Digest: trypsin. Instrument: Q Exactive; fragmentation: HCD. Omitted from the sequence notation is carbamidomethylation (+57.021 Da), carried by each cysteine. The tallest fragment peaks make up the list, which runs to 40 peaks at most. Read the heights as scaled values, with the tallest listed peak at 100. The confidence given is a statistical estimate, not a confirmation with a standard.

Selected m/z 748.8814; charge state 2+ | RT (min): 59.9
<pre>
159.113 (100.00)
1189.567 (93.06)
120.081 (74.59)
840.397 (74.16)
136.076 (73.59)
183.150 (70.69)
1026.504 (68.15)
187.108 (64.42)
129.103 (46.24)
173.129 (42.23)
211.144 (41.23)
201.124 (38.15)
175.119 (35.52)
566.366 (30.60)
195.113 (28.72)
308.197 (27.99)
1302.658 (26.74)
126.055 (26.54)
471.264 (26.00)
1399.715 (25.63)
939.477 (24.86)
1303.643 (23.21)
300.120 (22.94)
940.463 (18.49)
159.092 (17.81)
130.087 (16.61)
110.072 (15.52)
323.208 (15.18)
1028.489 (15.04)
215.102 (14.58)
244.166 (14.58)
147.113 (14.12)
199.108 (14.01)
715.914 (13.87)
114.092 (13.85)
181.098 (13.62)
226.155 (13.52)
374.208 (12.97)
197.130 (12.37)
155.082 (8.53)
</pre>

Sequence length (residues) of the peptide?
It contains 13 residues.

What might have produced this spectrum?
PPIYSVGAFENFR
Reliability: very high, 99%

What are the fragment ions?
| m/z | ion |
|---|---|
| 120.081 | imm. F |
| 136.076 | imm. Y |
| 159.113 | internal SV-CO |
| 175.119 | y1 |
| 183.150 | internal PI-CO |
| 187.108 | internal SV |
| 195.113 | b2 |
| 211.144 | internal PI |
| 308.197 | b3 |
| 374.208 | internal PIY |
| 471.264 | b4 |
| 840.397 | y7 |
| 939.477 | y8 |
| 1026.504 | y9 |
| 1189.567 | y10 |
| 1302.658 | y11 |
| 1399.715 | y12 |